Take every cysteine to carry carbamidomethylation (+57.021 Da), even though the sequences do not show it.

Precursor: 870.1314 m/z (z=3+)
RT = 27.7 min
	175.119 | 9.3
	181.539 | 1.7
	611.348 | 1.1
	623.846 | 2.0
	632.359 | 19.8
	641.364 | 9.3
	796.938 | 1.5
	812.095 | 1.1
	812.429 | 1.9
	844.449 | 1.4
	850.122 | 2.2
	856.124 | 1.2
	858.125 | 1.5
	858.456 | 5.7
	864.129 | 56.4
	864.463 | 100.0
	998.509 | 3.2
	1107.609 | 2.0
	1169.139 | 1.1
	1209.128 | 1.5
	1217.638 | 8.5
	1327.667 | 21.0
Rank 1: VLMATNRPDTLDPALMRPGRLDR
Posterior probability: 0.60
Also possible: anything else 0.40
Peak labels: 175.119 y1 +R, 641.364 y11++, 998.509 b9, 1327.667 b12 +TLD, 1217.638 b22++, 632.359 y11-H2O++, 796.938 y14-H2O++, 1209.128 b22-NH3++, 864.129 precursor-H2O+++, 864.463 precursor-NH3+++

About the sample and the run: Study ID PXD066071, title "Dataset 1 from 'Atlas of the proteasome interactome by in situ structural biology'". Origin (species): Homo sapiens. The sample: treatment: in situ SDA crosslinking with UV; fraction: SEC fraction 7. The digesting enzyme was trypsin. Instrument = Orbitrap Eclipse.